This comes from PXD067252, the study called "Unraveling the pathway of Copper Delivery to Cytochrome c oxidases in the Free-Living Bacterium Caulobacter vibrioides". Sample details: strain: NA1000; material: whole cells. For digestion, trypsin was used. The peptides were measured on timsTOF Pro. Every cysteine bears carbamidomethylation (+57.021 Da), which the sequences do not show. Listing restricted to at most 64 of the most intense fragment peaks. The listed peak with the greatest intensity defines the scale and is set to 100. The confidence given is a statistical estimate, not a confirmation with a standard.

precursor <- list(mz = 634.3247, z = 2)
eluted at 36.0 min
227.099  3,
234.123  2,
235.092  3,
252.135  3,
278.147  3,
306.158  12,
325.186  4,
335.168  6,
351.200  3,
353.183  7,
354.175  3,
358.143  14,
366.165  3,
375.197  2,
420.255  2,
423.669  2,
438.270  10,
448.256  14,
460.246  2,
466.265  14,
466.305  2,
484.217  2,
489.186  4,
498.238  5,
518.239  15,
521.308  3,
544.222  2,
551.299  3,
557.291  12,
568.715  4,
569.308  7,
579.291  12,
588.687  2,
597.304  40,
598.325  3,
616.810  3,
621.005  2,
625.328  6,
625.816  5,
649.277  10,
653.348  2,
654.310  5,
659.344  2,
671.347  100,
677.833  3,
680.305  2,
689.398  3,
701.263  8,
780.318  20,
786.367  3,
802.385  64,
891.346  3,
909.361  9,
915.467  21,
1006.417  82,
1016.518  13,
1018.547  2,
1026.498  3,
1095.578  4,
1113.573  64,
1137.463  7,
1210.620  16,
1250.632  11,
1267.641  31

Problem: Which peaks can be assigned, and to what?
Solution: y3 = 375.197, y6 = 671.347, y7 = 802.385, y8 = 915.467, y9 = 1016.518, y10 = 1113.573, y10^2+ = 557.291, y11 = 1210.620, b3 = 252.135, b4 = 353.183, b5 = 466.265, b6 = 597.304, y6-NH3 = 654.310, b3-H2O = 234.123, b4-H2O = 335.168, b5-H2O = 448.256, b6-H2O = 579.291, a4 = 325.186, a5 = 438.270, a6 = 569.308, p-H2O^2+ = 625.328, p-NH3^2+ = 625.816, p = 1267.641

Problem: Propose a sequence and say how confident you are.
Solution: GPPTLMPAQAER
Estimated confidence: 0.99

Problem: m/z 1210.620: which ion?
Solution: The signal at m/z 1210.620 is annotated y11: the last 11 residues (PPTLMPAQAER), charge 1+.

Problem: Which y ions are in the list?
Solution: y3, y6, y7, y8, y9, y10 and y11.